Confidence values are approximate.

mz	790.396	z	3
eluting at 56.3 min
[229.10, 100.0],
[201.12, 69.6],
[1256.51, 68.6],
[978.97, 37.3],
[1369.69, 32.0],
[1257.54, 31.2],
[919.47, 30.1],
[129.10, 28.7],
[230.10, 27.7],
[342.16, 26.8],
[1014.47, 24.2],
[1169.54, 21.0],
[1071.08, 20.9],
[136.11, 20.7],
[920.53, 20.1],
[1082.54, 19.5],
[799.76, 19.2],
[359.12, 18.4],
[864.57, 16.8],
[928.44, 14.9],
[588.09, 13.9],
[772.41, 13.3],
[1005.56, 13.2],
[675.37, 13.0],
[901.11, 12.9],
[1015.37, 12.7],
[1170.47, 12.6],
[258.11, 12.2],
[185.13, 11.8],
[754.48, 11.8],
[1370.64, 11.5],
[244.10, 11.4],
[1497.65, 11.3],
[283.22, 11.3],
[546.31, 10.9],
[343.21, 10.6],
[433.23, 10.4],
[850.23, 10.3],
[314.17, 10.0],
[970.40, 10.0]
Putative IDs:
1) VEIATQETQISSYEDELSKAK: very high, 99%
PTMs: none | Molecular formula: C101H165N25O40 | Calculated monoisotopic mass: 2368.1646 Da | Explained intensity: 81% | Backbone bonds with an ion: 15 of 20 | Observed mass: 2368.166 Da
Labelled peaks: 129.10 y1-H2O; 136.11 Imm-Y; 201.12 a2; 229.10 b2; 314.17 a3; 342.16 b3; 433.23 y4; 546.31 y5; 675.37 y6; 772.41 y7-H2O; 799.76 y14++; 864.57 y15++; 919.47 y8; 920.53 y8 13C; 928.44 y16++; 970.40 y17-NH3++ or y17-H2O++; 978.97 y17++; 1005.56 y18-H2O++; 1014.47 y18++; 1071.08 y19++; 1082.54 y9; 1169.54 y10; 1170.47 y10 13C; 1256.51 y11; 1257.54 y11 13C; 1369.69 y12; 1370.64 y12 13C; 1497.65 y13

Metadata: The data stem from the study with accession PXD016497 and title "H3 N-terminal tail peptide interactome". Organism(s): Xenopus laevis. Recorded for this sample: material: egg extract; extract: biotinylated H3.3 N-terminal tail peptide pull-down, streptavidin beads. Digestion was done with trypsin. Acquired on Orbitrap Fusion with HCD. Low-resolution MS/MS; allow 0.5 m/z on fragment masses.